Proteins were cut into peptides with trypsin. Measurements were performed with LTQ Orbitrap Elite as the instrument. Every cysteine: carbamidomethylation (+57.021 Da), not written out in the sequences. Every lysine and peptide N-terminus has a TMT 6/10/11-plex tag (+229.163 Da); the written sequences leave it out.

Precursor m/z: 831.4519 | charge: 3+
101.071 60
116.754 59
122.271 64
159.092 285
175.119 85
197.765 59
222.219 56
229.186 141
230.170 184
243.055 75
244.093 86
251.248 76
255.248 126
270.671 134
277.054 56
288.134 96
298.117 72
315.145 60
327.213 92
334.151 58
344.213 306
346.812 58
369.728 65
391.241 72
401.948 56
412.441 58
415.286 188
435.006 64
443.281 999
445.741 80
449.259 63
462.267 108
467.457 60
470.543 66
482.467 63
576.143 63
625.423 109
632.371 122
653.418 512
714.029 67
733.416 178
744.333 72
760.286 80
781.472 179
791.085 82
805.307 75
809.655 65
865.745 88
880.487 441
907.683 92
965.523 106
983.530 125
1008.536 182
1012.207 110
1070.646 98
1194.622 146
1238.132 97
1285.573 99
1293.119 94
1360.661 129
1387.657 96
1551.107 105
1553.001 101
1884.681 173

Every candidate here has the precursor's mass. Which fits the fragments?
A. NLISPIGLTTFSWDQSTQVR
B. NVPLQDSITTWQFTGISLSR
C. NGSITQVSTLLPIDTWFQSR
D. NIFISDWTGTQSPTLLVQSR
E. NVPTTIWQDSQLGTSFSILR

Answer: B
Matched b and y ion counts: 2 for A, 12 for B, 2 for C, 2 for D and 4 for E.

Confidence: 99%
Ions assigned: 101.071 immonium Q | 159.092 immonium W | 175.119 y1 | 230.170 tag ion | 244.093 int. QD | 288.134 int. TW | 315.145 int. WQ | 344.213 b1 | 415.286 a2 | 443.281 b2 | 462.267 y4 | 625.423 a4 | 632.371 y6 | 653.418 b4 | 733.416 y7 | 781.472 b5 | 880.487 y8 | 965.523 b7-H2O | 983.530 b7 | 1008.536 y9 | 1194.622 y10